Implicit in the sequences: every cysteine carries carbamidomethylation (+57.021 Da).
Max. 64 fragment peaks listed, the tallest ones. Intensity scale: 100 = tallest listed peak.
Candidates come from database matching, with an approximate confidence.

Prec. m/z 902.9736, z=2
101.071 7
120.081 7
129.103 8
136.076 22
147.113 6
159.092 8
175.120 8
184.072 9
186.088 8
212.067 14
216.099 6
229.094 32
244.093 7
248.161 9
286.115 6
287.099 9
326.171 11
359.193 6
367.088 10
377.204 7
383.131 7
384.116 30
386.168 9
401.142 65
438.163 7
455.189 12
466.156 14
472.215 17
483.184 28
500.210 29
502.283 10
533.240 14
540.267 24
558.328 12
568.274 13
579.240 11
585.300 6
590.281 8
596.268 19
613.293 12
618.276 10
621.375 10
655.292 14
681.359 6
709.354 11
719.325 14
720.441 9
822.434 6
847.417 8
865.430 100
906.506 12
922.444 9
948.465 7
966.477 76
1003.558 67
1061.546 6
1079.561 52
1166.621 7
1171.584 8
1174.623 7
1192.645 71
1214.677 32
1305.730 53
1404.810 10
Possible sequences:
#1 NNGDVILLTPLDYETK, probability 99%
Chemical formula: C80H129N19O28
Monoisotopic mass: 1803.9254 Da
Precursor mass error: +4.0 ppm
Backbone bonds with an ion: 13 of 15
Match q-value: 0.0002
Protein: Protocadherin-like protein (LOC116305383, A0A6P8IZC5)
Neutral mass: 1803.933 Da
Stretches of unproven order: P10-L11
Fragment ions:
147.113 y1
248.161 y2
377.204 y3
540.267 y4
655.292 y5
865.430 y7
966.477 y8
1079.561 y9
1192.645 y10
1305.730 y11
1404.810 y12
229.094 b2
286.115 b3
401.142 b4
500.210 b5
613.293 b6
129.103 y1-H2O
359.193 y3-H2O
847.417 y7-H2O
948.465 y8-H2O
1061.546 y9-H2O
212.067 b2-NH3
383.131 b4-H2O
384.116 b4-NH3
483.184 b5-NH3
596.268 b6-NH3
709.354 b7-NH3
822.434 b8-NH3
472.215 a5
585.300 a6
287.099 int. NGD
326.171 int. PLD
386.168 int. NGDV
618.276 int. PLDYE
719.325 int. PLDYET
136.076 Y immonium

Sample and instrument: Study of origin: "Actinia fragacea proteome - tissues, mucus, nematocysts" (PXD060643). The sample under study is from Actinia fragacea. enzyme=trypsin. Fragment spectra were generated by HCD and measured on Q Exactive HF.